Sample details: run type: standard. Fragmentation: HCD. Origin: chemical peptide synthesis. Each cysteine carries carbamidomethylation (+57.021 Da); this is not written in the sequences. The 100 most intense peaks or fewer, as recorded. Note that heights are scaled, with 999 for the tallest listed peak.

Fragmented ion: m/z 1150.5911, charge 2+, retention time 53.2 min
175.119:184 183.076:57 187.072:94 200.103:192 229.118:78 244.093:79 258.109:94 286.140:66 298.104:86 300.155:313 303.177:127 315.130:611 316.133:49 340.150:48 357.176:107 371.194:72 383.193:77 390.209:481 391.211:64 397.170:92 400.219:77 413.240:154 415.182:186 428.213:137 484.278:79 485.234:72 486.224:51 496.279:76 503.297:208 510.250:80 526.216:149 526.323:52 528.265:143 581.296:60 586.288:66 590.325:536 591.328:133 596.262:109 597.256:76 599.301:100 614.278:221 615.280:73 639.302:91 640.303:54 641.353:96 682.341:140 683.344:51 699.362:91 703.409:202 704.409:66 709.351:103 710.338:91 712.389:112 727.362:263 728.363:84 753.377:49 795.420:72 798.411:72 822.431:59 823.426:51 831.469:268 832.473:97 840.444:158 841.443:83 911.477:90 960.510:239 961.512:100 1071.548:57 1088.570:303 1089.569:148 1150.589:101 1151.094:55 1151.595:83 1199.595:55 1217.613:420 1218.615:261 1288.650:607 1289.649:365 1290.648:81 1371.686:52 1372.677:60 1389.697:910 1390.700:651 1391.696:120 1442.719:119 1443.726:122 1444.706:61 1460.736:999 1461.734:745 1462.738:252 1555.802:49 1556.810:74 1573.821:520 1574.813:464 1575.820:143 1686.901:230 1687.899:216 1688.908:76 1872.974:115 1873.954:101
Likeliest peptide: AQDLGELLATAEQEQLSLSQR
Chance of being right: 99%
Modified residues: none
Precursor mass error: +0.9 ppm
Matched intensity: 88%
Precursor neutral mass: 2299.168 Da
What each peak is: y1 (175.12) | b2-NH3 (183.08) | internal-GE (187.07) | b2 (200.10) | internal-DL (229.12) | internal-QD (244.09) | internal-EQ (258.11) | internal-DLG (286.14) | b3-NH3 (298.10) | internal-LGE (300.16) | y2 (303.18) | b3 (315.13) | b3 iso1 (316.13) | internal-QDL (357.18) | internal-EQL (371.19) | y3 (390.21) | y3 iso1 (391.21) | a4 (400.22) | internal-LGEL (413.24) | internal-DLGE (415.18) | b4 (428.21) | b5 (485.23) | y4 (503.30) | y5 (590.33) | y5 iso1 (591.33) | b6-H2O (596.26) | b6-NH3 (597.26) | b6 (614.28) | b6 iso1 (615.28) | a7 (699.36) | y6 (703.41) | y6 iso1 (704.41) | b7-H2O (709.35) | b7-NH3 (710.34) | b7 (727.36) | b7 iso1 (728.36) | b8-H2O (822.43) | y7 (831.47) | y7 iso1 (832.47) | b8 (840.44) | b8 iso1 (841.44) | b9 (911.48) | y8 (960.51) | y8 iso1 (961.51) | y9-NH3 (1071.55) | y9 (1088.57) | y9 iso1 (1089.57) | p 2+ (1150.59) | p 2+ iso1 (1151.09) | p 2+ iso2 (1151.60) | y10-H2O (1199.60) | y10 (1217.61) | y10 iso1 (1218.62) | y11 (1288.65) | y11 iso1 (1289.65) | y11 iso2 (1290.65) | y12-H2O (1371.69) | y12-NH3 (1372.68) | y12 (1389.70) | y12 iso1 (1390.70) | y12 iso2 (1391.70) | y13-H2O (1442.72) | y13-H2O iso1 (1443.73) | y13 (1460.74) | y13 iso1 (1461.73) | y13 iso2 (1462.74) | y14-H2O (1555.80) | y14-H2O iso1 (1556.81) | y14 (1573.82) | y14 iso1 (1574.81) | y14 iso2 (1575.82) | y15 (1686.90) | y15 iso1 (1687.90) | y15 iso2 (1688.91) | y17 (1872.97)